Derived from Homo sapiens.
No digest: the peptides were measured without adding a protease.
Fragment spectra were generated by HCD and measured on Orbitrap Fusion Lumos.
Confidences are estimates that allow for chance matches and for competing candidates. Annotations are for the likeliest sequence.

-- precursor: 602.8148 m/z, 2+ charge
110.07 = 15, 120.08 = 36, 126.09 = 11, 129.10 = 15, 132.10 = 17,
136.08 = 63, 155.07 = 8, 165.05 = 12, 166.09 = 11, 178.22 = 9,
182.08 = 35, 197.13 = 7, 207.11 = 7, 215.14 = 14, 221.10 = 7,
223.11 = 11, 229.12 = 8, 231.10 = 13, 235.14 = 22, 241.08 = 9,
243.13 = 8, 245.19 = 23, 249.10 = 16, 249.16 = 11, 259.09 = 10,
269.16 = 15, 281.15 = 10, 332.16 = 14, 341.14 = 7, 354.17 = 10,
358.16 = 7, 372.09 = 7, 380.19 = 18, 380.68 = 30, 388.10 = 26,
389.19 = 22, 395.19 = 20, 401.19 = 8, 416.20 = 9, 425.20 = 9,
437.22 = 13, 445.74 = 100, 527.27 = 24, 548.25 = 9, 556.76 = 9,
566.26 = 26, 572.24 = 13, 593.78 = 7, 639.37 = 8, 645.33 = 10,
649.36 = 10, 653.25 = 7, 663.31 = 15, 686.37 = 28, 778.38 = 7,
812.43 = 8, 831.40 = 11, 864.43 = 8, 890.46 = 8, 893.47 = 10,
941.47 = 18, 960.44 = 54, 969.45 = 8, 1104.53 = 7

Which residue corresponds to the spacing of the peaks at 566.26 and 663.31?
The distance between the peaks is 97.05, which fits the residue mass of proline (P), 97.05.

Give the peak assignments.
- 110.07: imm. H
- 132.10: y1
- 245.19: y2
- 249.10: b2-H2O
- 332.16: b6^2
- 380.19: b3
- 380.68: b7^2
- 395.19: internal PPAE
- 416.20: b8^2
- 548.25: b5-H2O
- 566.26: b5
- 639.37: y6
- 663.31: b6
- 831.40: b8
- 960.44: b9

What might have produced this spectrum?
EHLDAPPAELL
Conf.: secure, 99%
Close rivals: none close

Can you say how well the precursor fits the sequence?
Against the calculated m/z of 602.8141, the error is +1.2 ppm.